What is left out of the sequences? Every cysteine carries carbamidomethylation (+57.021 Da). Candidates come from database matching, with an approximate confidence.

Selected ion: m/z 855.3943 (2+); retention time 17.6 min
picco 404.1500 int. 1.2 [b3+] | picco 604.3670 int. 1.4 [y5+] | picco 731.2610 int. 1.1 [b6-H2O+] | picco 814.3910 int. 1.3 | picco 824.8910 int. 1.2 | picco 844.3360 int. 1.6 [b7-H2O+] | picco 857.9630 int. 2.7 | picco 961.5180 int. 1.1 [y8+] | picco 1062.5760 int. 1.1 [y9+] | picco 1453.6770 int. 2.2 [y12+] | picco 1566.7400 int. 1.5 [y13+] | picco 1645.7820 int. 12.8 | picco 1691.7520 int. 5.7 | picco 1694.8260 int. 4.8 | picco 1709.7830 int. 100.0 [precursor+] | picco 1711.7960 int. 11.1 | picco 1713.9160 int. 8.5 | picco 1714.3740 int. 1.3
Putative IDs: {"(+27.99)-DIM(+15.99)EDTIEDKLDTK": "unlikely"}
Observed mass: 1708.774 Da

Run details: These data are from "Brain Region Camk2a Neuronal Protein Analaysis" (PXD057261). The sample was prepared from Mus musculus. Sample details: extract: BONCAT-labelled protein enrichment (DBCO beads). Proteins were subjected to digestion with trypsin. The instrument was timsTOF Pro.